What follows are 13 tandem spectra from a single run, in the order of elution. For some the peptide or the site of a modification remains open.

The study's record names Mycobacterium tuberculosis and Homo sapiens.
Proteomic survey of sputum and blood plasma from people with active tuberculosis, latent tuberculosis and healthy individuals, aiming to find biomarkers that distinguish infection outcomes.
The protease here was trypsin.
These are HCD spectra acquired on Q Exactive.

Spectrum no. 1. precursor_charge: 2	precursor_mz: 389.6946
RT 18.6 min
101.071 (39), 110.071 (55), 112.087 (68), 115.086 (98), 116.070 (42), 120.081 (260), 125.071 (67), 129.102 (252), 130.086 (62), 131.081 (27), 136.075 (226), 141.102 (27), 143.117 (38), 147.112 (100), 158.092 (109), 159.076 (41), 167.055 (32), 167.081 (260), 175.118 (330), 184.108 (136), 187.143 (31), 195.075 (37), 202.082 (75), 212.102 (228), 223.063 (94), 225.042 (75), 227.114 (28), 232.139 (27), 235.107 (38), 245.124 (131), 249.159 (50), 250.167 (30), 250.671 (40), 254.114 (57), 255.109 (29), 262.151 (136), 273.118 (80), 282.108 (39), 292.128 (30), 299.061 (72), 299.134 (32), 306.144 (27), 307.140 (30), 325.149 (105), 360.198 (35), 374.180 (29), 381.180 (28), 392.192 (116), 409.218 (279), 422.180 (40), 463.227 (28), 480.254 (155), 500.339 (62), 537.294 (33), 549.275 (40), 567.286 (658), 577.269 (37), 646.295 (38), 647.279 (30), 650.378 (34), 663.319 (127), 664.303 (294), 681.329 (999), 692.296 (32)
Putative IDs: {"PNSAFSR": 0.99}
Calculated mass: 777.3770 Da
Precursor mass error: -3.0 ppm
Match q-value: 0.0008
Taxon: Homo sapiens
Specificity: one end was not made by the enzyme
Assignments:
681.329 → y6
567.286 → y5
175.118 → y1
664.303 → y6-NH3
409.218 → y3
120.081 → imm(F)
212.102 → b2
480.254 → y4
184.108 → a2
262.151 → y2
245.124 → y2-NH3
663.319 → y6-H2O
392.192 → y3-NH3
158.092 → y1-NH3
273.118 → int(NSA)
202.082 → int(NS)
112.087 → imm(R-NH3)
159.076 → int(SA)
549.275 → y5-H2O
282.108 → b3-NH3
235.107 → int(FS)
195.075 → b2-NH3
299.134 → b3
255.109 → int(NSA-H2O)
463.227 → y4-NH3
381.180 → precursor-NH3^2
306.144 → int(SAF)
131.081 → int(SA-CO)

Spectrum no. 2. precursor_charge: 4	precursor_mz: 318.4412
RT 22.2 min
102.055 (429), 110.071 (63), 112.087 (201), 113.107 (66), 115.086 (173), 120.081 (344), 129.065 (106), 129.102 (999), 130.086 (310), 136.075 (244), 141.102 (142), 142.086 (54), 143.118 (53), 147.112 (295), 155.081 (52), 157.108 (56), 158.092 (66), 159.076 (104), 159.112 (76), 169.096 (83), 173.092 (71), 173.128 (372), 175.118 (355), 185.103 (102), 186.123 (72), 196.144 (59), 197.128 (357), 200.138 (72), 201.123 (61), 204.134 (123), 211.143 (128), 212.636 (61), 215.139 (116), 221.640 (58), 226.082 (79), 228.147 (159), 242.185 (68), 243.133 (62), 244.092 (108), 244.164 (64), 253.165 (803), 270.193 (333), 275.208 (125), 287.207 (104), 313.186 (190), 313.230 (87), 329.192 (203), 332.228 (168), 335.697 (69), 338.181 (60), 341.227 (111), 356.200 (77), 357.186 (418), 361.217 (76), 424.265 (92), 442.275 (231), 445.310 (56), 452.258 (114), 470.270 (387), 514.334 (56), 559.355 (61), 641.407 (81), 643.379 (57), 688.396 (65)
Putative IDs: {"LRAEIENIK(+57.02)K": 0.70}
Assignments:
129.102 → y1-H2O
253.165 → b2-NH3
102.055 → imm(E)
357.186 → int(RAE)
470.270 → b4
270.193 → b2
130.086 → y1-NH3
147.112 → y1
442.275 → a4
112.087 → imm(R-NH3)
332.228 → y2
452.258 → b4-H2O
341.227 → b3
313.230 → a3
335.697 → y5-H2O^2
688.396 → y5
559.355 → y4
445.310 → y3

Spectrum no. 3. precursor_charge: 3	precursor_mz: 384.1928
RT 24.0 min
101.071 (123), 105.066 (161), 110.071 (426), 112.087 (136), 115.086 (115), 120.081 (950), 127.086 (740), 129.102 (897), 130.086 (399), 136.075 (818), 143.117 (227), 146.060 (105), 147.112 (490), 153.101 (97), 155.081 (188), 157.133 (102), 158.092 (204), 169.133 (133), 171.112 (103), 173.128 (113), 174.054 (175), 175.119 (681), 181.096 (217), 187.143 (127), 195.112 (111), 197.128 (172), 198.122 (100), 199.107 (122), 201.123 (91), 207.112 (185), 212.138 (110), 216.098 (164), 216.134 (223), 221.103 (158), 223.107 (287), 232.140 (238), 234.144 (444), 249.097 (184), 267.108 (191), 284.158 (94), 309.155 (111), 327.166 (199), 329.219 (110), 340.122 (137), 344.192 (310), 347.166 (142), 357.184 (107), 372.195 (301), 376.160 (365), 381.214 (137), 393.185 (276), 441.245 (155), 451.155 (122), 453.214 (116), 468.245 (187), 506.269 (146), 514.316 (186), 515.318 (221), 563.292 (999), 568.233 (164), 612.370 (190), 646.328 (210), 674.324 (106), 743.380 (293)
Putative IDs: {"KSQPM(+15.99)GLW(+31.99)R": 0.90}
Calculated mass: 1149.5601 Da
Precursor mass error: -3.0 ppm
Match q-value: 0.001
Taxon: Homo sapiens
Assignments:
563.292 → y4
175.119 → y1
376.160 → y2-NH3
344.192 → b3
743.380 → y6-CH4SO
393.185 → y2
216.134 → b2
646.328 → y5-CH4SO
158.092 → y1-NH3
327.166 → b3-NH3
441.245 → b4
506.269 → y3
112.087 → imm(R-NH3)
101.071 → imm(Q)
199.107 → b2-NH3
198.122 → b2-H2O

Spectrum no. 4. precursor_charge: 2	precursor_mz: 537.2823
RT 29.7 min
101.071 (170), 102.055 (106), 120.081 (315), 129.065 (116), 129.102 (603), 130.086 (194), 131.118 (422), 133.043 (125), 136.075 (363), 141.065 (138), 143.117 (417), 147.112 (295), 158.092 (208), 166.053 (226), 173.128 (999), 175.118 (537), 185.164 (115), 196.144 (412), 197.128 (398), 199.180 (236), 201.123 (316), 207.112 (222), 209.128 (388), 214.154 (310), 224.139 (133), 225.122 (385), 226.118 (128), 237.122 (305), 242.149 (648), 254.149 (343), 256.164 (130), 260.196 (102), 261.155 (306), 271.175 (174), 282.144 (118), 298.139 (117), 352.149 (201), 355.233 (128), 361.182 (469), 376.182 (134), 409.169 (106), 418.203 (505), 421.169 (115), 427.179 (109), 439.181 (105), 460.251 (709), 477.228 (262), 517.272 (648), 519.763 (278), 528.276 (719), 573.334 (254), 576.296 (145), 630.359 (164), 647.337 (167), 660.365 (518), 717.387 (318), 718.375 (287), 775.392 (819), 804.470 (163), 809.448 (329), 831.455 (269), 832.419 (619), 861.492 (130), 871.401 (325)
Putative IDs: {"QLDSIVGE(+57.02)R": 0.40, "QLD(+57.02)SIVGER": 0.30}
Same sequence; the site is what is uncertain.
Assignments (top candidate):
528.276 → precursor-H2O^2
517.272 → y4
242.149 → b2
832.419 → y7
175.118 → y1
418.203 → y3
361.182 → y2
225.122 → b2-NH3
717.387 → y6
214.154 → a2
158.092 → y1-NH3
101.071 → a1
630.359 → y5
224.139 → b2-H2O
427.179 → b4-NH3

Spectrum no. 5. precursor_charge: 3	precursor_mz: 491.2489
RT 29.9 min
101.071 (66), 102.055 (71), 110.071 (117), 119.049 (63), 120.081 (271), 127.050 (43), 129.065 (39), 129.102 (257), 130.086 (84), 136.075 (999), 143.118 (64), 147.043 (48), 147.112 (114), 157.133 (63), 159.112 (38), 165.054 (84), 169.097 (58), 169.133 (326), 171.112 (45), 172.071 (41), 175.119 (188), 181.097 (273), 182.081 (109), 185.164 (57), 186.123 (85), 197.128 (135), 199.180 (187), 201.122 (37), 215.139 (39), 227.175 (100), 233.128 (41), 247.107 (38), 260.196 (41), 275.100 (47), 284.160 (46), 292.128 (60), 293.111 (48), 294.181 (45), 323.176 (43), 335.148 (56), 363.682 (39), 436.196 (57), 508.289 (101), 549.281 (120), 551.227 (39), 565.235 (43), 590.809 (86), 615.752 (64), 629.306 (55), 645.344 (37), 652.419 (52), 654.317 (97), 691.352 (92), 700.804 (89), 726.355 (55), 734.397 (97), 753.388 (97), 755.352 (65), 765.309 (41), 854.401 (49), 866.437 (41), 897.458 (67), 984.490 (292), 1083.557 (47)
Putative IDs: {"YQPVSYK(+57.02)LC(+57.02)TR": 0.75}
Assignments:
136.075 → imm(Y)
984.490 → y7
175.119 → y1
549.281 → y4
734.397 → y5
590.809 → y9^2
897.458 → y6
101.071 → imm(Q)
292.128 → b2
436.196 → y3
1083.557 → y8
275.100 → b2-NH3
284.160 → int(PVS)

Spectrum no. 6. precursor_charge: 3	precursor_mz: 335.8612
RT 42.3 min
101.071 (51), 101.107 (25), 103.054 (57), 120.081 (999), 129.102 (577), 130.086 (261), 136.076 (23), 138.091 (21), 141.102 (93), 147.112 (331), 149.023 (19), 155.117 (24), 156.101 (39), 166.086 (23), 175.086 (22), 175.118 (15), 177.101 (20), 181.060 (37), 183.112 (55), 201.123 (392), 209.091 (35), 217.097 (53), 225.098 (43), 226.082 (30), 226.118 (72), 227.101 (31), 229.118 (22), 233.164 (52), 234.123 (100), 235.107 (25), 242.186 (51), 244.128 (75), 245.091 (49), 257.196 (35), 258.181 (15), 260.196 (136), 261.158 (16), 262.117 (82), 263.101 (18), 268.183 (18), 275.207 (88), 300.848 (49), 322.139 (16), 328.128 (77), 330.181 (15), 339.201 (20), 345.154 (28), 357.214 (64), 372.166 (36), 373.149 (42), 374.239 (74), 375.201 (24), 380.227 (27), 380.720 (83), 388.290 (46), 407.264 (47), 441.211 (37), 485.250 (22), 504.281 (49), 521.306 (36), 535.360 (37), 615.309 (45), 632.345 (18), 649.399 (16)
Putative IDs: {"KDLQNFLK": 0.90}
Calculated mass: 1004.5655 Da
Precursor mass error: -3.7 ppm
Assignments:
120.081 → imm(F)
129.102 → y1-H2O
201.123 → int(DL-CO)
147.112 → y1
130.086 → y1-NH3
260.196 → y2
234.123 → int(NF-CO)
262.117 → int(NF)
244.128 → b2
226.118 → b2-H2O
357.214 → b3
242.186 → y2-H2O
101.071 → imm(Q)
504.281 → y4-NH3
407.264 → y3
521.306 → y4
227.101 → b2-NH3
101.107 → a1
375.201 → int(NFL)
229.118 → int(DL)
339.201 → b3-H2O
261.158 → y4^2

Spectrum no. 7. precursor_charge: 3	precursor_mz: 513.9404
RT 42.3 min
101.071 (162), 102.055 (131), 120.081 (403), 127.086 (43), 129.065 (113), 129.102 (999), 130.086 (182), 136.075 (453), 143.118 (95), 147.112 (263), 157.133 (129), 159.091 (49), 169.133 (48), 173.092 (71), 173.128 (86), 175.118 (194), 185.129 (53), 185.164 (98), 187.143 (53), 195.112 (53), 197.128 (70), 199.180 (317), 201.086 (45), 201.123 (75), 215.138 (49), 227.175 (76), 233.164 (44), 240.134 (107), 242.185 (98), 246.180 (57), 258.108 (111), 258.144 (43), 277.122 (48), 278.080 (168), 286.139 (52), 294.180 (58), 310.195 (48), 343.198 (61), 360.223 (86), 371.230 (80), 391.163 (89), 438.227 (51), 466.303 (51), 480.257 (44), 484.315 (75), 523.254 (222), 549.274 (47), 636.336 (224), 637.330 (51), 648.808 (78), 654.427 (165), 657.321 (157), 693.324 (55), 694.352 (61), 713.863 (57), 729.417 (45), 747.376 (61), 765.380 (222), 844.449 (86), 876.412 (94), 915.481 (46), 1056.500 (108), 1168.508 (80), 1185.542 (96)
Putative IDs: {"LLKEYQELM(+31.99)NVK": 0.90}
Calculated mass: 1538.8014 Da
Precursor mass error: -1.3 ppm
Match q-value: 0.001
Assignments:
129.102 → y1-H2O
136.075 → imm(Y)
199.180 → a2
147.112 → y1
636.336 → y5
523.254 → y4
765.380 → y6
130.086 → y1-NH3
278.080 → int(M(+31.99)N)
101.071 → imm(Q)
657.321 → y10^2
102.055 → imm(E)
258.108 → int(QE)
1056.500 → y8
240.134 → int(KE-H2O)
242.185 → int(LK)
1185.542 → y9
876.412 → y7-NH3
391.163 → int(LM(+31.99)N)
360.223 → y3
371.230 → int(LKE)
1168.508 → y9-NH3
648.808 → y10-NH3^2
227.175 → b2
484.315 → b4
747.376 → y6-H2O
343.198 → y3-NH3
246.180 → y2
713.863 → y11^2
466.303 → b4-H2O
277.122 → int(LM(+31.99))
169.133 → b3-H2O^2
258.144 → int(KE)

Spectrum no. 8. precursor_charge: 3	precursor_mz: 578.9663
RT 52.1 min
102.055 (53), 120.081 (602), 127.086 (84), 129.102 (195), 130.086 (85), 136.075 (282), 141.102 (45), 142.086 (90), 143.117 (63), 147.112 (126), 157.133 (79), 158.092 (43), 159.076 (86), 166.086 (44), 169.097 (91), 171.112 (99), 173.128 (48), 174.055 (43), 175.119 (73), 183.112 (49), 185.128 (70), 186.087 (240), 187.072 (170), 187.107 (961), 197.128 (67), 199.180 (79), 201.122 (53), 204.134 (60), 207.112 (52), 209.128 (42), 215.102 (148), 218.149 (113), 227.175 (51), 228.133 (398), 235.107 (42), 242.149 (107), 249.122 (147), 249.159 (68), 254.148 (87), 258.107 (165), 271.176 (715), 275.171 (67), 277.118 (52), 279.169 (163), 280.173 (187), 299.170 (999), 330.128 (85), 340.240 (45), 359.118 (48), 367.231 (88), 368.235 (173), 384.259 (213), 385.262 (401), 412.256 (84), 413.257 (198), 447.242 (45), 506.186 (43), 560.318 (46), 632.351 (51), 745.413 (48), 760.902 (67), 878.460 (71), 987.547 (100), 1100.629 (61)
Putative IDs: {"DVDAAYLNKVELE(+57.02)AK": 0.35, "DVDAAYLNKVE(+57.02)LEAK": 0.35}
Same sequence; the site is what is uncertain.
Assignments (top candidate):
187.107 → a2
136.075 → imm(Y)
129.102 → y1-H2O
258.107 → int(DAA)
215.102 → b2
147.112 → y1
218.149 → y2
987.547 → y8
130.086 → y1-NH3
330.128 → b3
760.902 → y13^2
1100.629 → y9
201.122 → y2-NH3
102.055 → imm(E)
632.351 → y10^2
745.413 → y6

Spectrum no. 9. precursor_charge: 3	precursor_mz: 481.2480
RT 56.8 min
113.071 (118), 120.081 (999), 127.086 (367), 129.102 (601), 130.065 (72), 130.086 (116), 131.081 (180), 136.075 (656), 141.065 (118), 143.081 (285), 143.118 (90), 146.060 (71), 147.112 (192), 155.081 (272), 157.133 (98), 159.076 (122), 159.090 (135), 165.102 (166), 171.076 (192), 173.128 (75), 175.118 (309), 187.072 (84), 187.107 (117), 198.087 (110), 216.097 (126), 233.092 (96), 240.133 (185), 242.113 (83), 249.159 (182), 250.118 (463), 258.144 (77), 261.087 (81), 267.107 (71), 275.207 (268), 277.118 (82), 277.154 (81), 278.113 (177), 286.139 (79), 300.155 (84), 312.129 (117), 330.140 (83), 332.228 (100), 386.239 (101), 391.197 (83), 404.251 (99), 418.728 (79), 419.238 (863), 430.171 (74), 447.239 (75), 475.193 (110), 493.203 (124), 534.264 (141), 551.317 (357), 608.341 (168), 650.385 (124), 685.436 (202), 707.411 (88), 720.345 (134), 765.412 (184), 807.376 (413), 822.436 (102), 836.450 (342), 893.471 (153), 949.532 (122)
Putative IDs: {"(+57.02)-GTNYLADVFEKK": 0.65}
Assignments:
120.081 → imm(F)
136.075 → imm(Y)
129.102 → y1-H2O
551.317 → y4
836.450 → y7
275.207 → y2
147.112 → y1
765.412 → y6
216.097 → b2
493.203 → b4
650.385 → y5
949.532 → y8
312.129 → b3-H2O
130.086 → y1-NH3
475.193 → b4-H2O
198.087 → b2-H2O
386.239 → y3-H2O
404.251 → y3
300.155 → int(LAD)
391.197 → int(NYL)
330.140 → b3
418.728 → y7^2
286.139 → int(ADV)

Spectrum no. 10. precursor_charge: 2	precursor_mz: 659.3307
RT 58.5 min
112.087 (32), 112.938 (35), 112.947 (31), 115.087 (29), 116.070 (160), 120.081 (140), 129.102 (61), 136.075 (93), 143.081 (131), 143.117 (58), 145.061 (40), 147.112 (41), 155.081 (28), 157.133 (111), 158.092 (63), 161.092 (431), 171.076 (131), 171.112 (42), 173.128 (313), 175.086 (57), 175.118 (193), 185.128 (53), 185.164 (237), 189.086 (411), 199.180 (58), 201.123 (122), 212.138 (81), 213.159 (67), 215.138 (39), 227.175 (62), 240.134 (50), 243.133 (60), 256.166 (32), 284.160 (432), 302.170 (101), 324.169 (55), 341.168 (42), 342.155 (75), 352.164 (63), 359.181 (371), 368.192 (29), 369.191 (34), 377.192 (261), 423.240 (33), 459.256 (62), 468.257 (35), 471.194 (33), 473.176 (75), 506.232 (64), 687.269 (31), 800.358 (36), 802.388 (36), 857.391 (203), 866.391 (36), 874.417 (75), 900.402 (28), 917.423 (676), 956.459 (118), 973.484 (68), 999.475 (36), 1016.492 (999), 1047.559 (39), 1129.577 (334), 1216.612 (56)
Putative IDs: {"TVTVPM(+31.99)YRYR": 0.85}
Calculated mass: 1316.6547 Da
Precursor mass error: -6.0 ppm
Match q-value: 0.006
Taxon: Homo sapiens
Assignments:
1016.492 → y7
917.423 → y6
284.160 → b3-H2O
173.128 → a2
175.118 → y1
201.123 → b2
302.170 → b3
136.075 → imm(Y)
158.092 → y1-NH3
1216.612 → y9
999.475 → y7-NH3
112.087 → imm(R-NH3)
900.402 → y6-NH3

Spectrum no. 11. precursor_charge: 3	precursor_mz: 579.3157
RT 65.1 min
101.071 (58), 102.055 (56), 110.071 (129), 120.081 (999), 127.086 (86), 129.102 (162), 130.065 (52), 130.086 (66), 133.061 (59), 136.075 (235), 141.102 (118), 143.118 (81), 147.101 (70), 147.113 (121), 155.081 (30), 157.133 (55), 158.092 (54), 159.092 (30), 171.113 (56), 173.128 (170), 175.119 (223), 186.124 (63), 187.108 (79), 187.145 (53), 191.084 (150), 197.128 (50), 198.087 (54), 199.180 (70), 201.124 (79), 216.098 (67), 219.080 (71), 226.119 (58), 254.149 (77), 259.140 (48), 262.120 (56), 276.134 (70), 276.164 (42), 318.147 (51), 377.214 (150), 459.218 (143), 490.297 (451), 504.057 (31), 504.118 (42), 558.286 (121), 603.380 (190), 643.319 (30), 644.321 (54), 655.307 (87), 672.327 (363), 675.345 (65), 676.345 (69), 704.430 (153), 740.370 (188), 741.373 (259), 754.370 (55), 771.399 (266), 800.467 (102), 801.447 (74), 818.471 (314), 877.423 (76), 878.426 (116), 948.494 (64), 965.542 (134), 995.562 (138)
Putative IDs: {"(+57.02)-KGTDVNVFNTILTTR": 0.50, "KGTD(+57.02)VNVFNTILTTR": 0.15, "K(+57.02)GTDVNVFNTILTTR": 0.05}
Same sequence; the site is what is uncertain.
Assignments (top candidate):
120.081 → imm(F)
490.297 → y4
672.327 → b6
818.471 → y7
771.399 → b7
175.119 → y1
603.380 → y5
704.430 → y6
377.214 → y3
459.218 → b4
965.542 → y8
558.286 → b5
800.467 → y7-H2O
655.307 → b6-NH3
801.447 → y7-NH3
216.098 → int(NT)
186.124 → b1
226.119 → b2-NH3
262.120 → int(FN)
754.370 → b7-NH3
158.092 → y1-NH3
198.087 → int(NT-H2O)
259.140 → y2-NH3
276.164 → y2

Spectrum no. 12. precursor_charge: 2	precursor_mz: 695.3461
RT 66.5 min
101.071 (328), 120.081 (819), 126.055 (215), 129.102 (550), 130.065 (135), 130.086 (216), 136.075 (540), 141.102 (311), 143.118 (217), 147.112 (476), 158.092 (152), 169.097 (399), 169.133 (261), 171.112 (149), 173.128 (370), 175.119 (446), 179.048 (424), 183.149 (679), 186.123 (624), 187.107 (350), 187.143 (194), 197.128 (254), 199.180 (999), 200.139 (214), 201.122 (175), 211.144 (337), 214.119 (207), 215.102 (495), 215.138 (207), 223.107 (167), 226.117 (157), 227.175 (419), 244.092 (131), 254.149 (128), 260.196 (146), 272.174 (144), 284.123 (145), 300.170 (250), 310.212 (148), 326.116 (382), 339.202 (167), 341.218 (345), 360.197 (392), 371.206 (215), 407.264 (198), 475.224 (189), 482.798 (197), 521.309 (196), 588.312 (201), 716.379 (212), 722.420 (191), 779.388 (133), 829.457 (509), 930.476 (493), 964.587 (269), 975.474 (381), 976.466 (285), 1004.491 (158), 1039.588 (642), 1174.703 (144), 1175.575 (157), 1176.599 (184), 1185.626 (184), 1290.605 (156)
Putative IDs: {"VDSLN(-17.03)DEINFLK": 0.65}
Assignments:
120.081 → imm(F)
129.102 → y1-H2O
215.102 → b2
147.112 → y1
975.474 → y8
187.107 → a2
130.086 → y1-NH3
407.264 → y3
521.309 → y4
260.196 → y2
284.123 → b3-H2O

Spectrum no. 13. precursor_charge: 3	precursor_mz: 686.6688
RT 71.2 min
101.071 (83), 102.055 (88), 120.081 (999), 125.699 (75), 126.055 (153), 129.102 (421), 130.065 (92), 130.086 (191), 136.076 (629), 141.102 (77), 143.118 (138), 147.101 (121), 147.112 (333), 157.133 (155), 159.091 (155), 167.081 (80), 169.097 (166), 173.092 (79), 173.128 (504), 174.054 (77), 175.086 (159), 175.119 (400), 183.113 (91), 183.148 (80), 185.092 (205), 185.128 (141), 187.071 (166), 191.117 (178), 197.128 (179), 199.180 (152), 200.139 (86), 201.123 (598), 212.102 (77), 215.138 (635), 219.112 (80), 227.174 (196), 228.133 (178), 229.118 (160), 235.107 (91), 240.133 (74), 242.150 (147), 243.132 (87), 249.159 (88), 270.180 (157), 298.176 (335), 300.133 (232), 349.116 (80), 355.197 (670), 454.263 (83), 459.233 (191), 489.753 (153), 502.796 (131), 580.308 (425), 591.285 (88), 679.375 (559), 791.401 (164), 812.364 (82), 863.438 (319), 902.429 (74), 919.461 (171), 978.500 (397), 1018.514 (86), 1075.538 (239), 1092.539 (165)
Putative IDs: {"VENSM(+15.99)YIINPW(+15.99)VYLER": 0.35}
Assignments:
136.076 → imm(Y)
201.123 → a2
679.375 → y5
580.308 → y4
175.119 → y1
978.500 → y7
863.438 → y6-H2O
1092.539 → y8
229.118 → b2
159.091 → imm(W)
489.753 → y7^2
102.055 → imm(E)
349.116 → int(NSM(+15.99))